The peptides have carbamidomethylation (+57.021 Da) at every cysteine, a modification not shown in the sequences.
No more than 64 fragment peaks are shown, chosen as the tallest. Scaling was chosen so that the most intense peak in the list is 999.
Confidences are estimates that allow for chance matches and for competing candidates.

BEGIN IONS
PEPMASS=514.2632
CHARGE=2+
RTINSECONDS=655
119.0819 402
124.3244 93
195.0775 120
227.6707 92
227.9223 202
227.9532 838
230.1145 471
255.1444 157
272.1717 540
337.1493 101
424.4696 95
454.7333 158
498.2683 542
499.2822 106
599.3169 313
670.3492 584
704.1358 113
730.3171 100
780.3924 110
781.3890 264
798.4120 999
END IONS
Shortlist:
  TQQATPEPR [very high]
Modifications: none; Chemical formula: C42H70N14O16; Calculated mass: 1026.5094 Da; Precursor error: +2.4 ppm; Share of listed intensity explained: 63%; Order not fixed by the main ion series: T1-Q2, P6-E7, P8-R9
Explained peaks: 272.1717 = y2, 498.2683 = y4, 599.3169 = y5, 670.3492 = y6, 798.4120 = y7, 230.1145 = b2, 255.1444 = y2-NH3, 781.3890 = y7-NH3, 454.7333 = y8-H2O 2+

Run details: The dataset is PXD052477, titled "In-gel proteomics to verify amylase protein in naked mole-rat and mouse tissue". Organisms in this study: Mus musculus and Heterocephalus glaber. Sample conditions: extract: in-gel tryptic digest. Digestion was done with trypsin. Spectra were acquired by HCD fragmentation; the instrument was Orbitrap Exploris 480.